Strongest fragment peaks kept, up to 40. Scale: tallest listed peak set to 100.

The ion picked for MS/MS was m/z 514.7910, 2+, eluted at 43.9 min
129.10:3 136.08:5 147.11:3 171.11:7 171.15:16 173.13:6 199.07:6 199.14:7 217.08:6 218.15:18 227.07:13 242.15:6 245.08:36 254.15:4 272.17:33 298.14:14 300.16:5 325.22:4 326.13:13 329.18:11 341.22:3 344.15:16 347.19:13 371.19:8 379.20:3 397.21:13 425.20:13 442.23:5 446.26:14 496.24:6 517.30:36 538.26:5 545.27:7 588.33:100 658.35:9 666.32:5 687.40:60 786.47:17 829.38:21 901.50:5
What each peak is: 171.11 b2, 254.15 b3-H2O, 272.17 y2, 545.27 y5, 658.35 y6
Interpretation: LGTVISADPR, low, 45%; alternatively LGTVLSADPR, low, 45%
The I/L forms fit the peaks equally well.
Another precursor seems to contribute: EDVVAAVEAK/2 at m/z 515.77, with 147.11 y1, 218.15 y2, 245.08 b2, 344.15 b3, 347.19 y3, 446.26 y4, 517.30 y5, 588.33 y6, 687.40 y7, 786.47 y8, 901.50 y9

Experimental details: Conditions of this sample: organism: Homo sapiens; method: Orbitrap Fusion Lumos, trypsin digest, EThcD. Proteins were subjected to digestion with trypsin. Spectra were acquired by HCD fragmentation.